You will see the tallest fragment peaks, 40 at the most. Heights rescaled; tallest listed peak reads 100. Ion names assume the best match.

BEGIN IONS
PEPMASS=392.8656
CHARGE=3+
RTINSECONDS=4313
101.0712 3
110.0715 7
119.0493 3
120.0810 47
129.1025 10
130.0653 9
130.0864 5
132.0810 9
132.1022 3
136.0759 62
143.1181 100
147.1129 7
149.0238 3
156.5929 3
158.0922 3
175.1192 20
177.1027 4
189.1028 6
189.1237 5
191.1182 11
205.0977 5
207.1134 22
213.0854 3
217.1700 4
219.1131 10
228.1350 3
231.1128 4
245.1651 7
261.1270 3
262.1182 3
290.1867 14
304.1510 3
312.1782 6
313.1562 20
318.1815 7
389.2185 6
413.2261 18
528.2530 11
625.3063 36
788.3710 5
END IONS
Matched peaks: y1 +R at 175.1192, y2 +H at 312.1782, y2 2+ at 156.5929, y3 +T at 413.2261, y4 +D at 528.2530, y5 +P at 625.3063, y5 2+ at 313.1562, y6 +Y at 788.3710, b2 +[+57.0215]-LF at 318.1815, b3 +A at 389.2185, y1-NH3 at 158.0922, y5-H2O 2+ at 304.1510, a1 at 143.1181, a2 at 290.1867, FA-CO internal at 191.1182, PD internal at 213.0854, FA internal at 219.1131, immonium H at 110.0715, immonium F at 120.0810, immonium Y at 136.0759
Match: [+57.0215]-LFAYPDTHR (confidence 0.75)
Precursor neutral mass: 1175.575 Da

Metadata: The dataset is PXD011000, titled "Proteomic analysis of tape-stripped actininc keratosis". organism=Homo sapiens. The sample: material: skin stratum corneum (tape strip); clinical group: actinic keratosis lesion. Digestion: trypsin. The instrument was Q Exactive, and the fragmentation method was HCD.